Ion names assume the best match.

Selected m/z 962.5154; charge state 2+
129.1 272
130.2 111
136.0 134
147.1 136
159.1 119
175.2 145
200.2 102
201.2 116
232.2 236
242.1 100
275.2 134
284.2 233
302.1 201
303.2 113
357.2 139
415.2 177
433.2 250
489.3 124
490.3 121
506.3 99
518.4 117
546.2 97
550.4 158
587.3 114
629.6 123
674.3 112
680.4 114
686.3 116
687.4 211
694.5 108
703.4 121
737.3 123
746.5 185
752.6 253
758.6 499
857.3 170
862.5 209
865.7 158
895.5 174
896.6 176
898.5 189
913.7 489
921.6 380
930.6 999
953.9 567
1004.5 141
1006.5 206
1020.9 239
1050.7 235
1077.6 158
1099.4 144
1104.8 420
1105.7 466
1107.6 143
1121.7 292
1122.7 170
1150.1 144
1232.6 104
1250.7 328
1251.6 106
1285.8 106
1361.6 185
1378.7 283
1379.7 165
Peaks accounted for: 147.1 -> y1 +K, 275.2 -> y2 +K, 550.4 -> y4 +KF, 752.6 -> y6 +SD, 865.7 -> y7 +I, 1050.7 -> y9 +NA, 1121.7 -> y10 +A, 1250.7 -> y11 +E, 1378.7 -> y12 +Q, 746.5 -> y13^2 +I, 862.5 -> y15^2 +TM, 201.2 -> b2 +LS, 302.1 -> b3 +T, 433.2 -> b4 +M, 674.3 -> b6 +IQ, 129.1 -> y1-H2O, 284.2 -> b3-H2O, 415.2 -> b4-H2O, 518.4 -> a5, 953.9 -> p-H2O^2, 1122.7 -> y10+i, 1251.6 -> y11+i, 1379.7 -> y12+i
Suggested sequence: LSTMIQEANAISDKFKK, probability 99%
Calculated monoisotopic mass: 1923.0135 Da
Mass error: +1.4 ppm
Explained intensity: 37%
Bond coverage: 12 of 16
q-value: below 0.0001
Organism: Mus musculus
Observed mass: 1923.016 Da
Stretches of unproven order: L1-S2, N9-A10, S12-D13, K14-F15

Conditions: Material from Mus musculus was analysed. Sample conditions: strain: TX1072 female embryonic stem cell line or derived clone; material: embryonic stem cell nuclear extract; extract: anti-FLAG immunoprecipitation, on-bead digest. Protein digestion was performed with trypsin. How were the spectra acquired? On Orbitrap Fusion, using HCD. Fragment tolerance: 0.5 m/z.